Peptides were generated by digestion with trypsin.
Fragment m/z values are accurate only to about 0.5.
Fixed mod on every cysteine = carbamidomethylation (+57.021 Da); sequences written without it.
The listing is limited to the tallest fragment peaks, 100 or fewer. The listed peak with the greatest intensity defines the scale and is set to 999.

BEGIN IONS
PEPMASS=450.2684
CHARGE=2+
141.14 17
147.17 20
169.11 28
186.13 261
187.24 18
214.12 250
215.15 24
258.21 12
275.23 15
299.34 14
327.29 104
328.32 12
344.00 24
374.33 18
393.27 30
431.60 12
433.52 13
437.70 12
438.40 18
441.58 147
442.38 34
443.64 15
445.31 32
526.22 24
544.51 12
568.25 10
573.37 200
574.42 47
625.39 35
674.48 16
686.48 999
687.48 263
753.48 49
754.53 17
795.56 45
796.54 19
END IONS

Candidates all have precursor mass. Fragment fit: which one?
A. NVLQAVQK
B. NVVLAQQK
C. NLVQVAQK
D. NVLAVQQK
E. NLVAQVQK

A
Totals of matched b and y ions: 13 for A, 8 for B, 8 for C, 10 for D and 9 for E.

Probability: 0.99
Identified fragments: 147.17 [y1+], 186.13 [a2+], 214.12 [b2+], 275.23 [y2+], 327.29 [b3+], 344.00 [y6++], 393.27 [y7++], 441.58 [prec-H2O++], 445.31 [y4+], 526.22 [b5+], 573.37 [y5+], 574.42 [y5+ iso1], 625.39 [b6+], 686.48 [y6+], 687.48 [y6+ iso1], 753.48 [b7+], 754.53 [b7+ iso1]